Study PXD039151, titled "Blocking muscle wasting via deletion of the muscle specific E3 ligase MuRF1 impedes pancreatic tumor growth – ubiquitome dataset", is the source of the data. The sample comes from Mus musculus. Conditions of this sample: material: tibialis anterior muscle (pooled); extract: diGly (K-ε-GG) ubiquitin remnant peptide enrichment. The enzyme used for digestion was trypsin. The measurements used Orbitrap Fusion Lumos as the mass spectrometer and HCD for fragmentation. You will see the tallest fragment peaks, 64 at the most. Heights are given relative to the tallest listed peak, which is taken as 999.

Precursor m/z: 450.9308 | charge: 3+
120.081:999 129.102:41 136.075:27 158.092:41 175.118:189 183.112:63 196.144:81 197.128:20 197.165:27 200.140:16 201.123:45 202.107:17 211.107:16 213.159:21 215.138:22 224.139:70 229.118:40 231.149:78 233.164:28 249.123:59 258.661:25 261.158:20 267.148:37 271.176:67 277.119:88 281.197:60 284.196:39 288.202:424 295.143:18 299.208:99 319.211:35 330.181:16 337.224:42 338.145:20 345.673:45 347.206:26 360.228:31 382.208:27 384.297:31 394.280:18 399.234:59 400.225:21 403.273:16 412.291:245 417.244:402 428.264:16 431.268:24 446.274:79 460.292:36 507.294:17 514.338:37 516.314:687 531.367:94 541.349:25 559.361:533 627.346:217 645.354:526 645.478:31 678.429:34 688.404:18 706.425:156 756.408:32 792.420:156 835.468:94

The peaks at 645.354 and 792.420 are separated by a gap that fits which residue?
The separation is 147.066, consistent with phenylalanine (F) at residue mass 147.068.

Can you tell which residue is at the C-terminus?
R (arginine).

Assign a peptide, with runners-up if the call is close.
KAVLFFEVEIR (confidence 99%)

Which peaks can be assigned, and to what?
ion	m/z
imm(F)	120.08
y1-NH3	158.09
y1	175.12
b2-NH3	183.11
b2	200.14
EV-CO internal	201.12
EV-H2O internal	211.11
VL internal	213.16
EV internal	229.12
LF-CO internal	233.16
FE-CO internal	249.12
y4^2	258.66
LF internal	261.16
FF-CO internal	267.15
y2-NH3	271.18
FE internal	277.12
b3-H2O	281.20
AVL internal	284.20
y2	288.20
FF internal	295.14
b3	299.21
VLF internal	360.23
a4	384.30
b4-H2O	394.28
y3-H2O	399.23
b4	412.29
y3	417.24
VLFF internal	507.29
y4	516.31
a5	531.37
b5-H2O	541.35
b5	559.36
y5-H2O	627.35
y5	645.35
a6	678.43
b6	706.43
y6	792.42
b7	835.47

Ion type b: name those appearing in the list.
b2, b3, b4, b5, b6 and b7.

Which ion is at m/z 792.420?
For m/z 792.420, the assignment is y6: the last 6 residues (FEVEIR), charge 1+.